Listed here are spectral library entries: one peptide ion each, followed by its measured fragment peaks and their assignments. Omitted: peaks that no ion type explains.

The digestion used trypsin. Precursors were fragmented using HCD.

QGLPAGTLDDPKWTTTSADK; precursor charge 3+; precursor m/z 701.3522
147.1125	39	y1
158.0925	16	a2
168.0768	38	b2-H2O
169.0607	12	b2-NH3
186.0870	68	b2
226.1189	22	int. PAG
262.1398	23	y2
271.1769	9	a3
281.1605	22	b3-H2O
282.1441	64	b3-NH3
299.1711	100	b3
327.1668	12	int. PAGT
330.1653	18	int. TLD
333.1770	10	y3
379.1965	16	b4-NH3
420.2094	20	y4
440.2530	9	int. PAGTL
519.2713	12	y9^2
555.2765	26	int. PAGTLD
567.7913	60	y10^2
622.3054	15	y6
695.3492	17	precursor-H2O^3
723.3524	35	y7
818.3992	32	y15^2
833.3987	17	b16-NH3^2
853.9184	23	y16^2
893.4244	10	y17-H2O^2
902.4390	69	y17^2
909.4309	77	y8
912.4415	11	b18-NH3^2
950.4556	55	b10-H2O
1037.5151	9	y9
1116.5569	9	y10-H2O
1134.5768	96	y10
1249.5995	14	y11
1364.6248	17	y12
P(correct): 0.99

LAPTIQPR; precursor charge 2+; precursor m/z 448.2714
70.0657	100	P immonium
86.0969	46	L/I immonium
157.1334	31	a2
171.1128	21	int. PT-CO
175.1189	4	y1
181.0969	7	int. PT-H2O
185.1284	17	b2
187.1442	2	int. TI-CO
199.1071	21	int. PT
215.1388	2	int. TI
255.1456	3	y2-NH3
272.1717	12	y2
356.2104	31	y6^2
383.2036	2	y3-NH3
400.2293	17	y3
440.2508	2	int. PTIQ
513.3136	37	y4
614.3606	32	y5
711.4156	21	y6
P(correct): 0.99

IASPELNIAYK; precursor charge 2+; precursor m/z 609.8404
86.0969	100	L/I immonium
102.0550	3	E immonium
129.1022	28	y1-H2O
130.0863	10	y1-NH3
136.0753	19	Y immonium
147.1128	17	y1
157.0967	19	int. SP-CO
157.1335	52	a2
159.0762	11	int. AS
167.0804	5	int. SP-H2O
185.0915	11	int. SP
185.1282	82	b2
199.1069	9	int. PE-CO
227.1015	17	int. PE
254.1505	2	b3-H2O
272.1580	15	b3
296.1236	9	int. SPE-H2O
299.1689	3	int. NIA
310.1755	17	y2
314.1348	9	int. SPE
340.1885	6	int. PEL
381.2121	14	y3
454.2286	11	int. PELN
462.2362	3	int. NIAY
474.2643	21	y8^2
494.2975	9	y4
567.3102	8	int. PELNI
638.3508	7	int. PELNIA
721.4236	30	y6
850.4626	25	y7
947.5179	34	y8
1034.5436	15	y9
1105.5884	6	y10
P(correct): 0.99

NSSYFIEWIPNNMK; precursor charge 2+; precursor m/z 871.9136
120.0808	28	F immonium
129.1021	20	y1-H2O
130.0860	6	y1-NH3
136.0756	28	Y immonium
147.1125	11	y1
159.0904	3	W immonium
202.0817	22	b2
271.1036	20	b3-H2O
326.1452	9	int. PNN
392.1968	5	y3
398.1695	6	int. SYF
434.1657	9	b4-H2O
457.1855	6	int. PNNM
586.2655	13	y5-NH3
603.2902	100	y5
699.3501	4	y6-NH3
716.3749	18	y6
902.4553	13	y7
1013.4940	4	y8-H2O
1031.4934	17	y8
1144.5878	13	y9
1291.6384	9	y10
P(correct): 0.99

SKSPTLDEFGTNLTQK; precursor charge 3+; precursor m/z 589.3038
129.1022	100	y1-H2O
130.0865	12	y1-NH3
147.1126	19	y1
198.1238	5	b2-H2O
199.1078	7	b2-NH3
216.1340	26	b2
257.1606	8	y2-H2O
258.1440	13	y2-NH3
273.1183	5	int. GTN
275.1709	11	y2
285.1552	5	b3-H2O
286.1412	6	b3-NH3
303.1657	10	b3
376.2198	27	y3
386.2037	4	int. GTNL
427.2182	13	int. PTLD
445.7384	4	y8-H2O^2
483.2605	9	b5-H2O
489.3087	11	y4
501.2672	8	b5
603.3445	19	y5
614.3475	6	b6
704.3928	14	y6
729.3790	16	b7
743.4018	14	y7-H2O
744.3938	13	y7-NH3
761.4144	61	y7
840.4003	8	b8-H2O
858.4215	18	b8
890.4682	7	y8-H2O
908.4805	21	y8
1037.5294	6	y9
P(correct): 0.99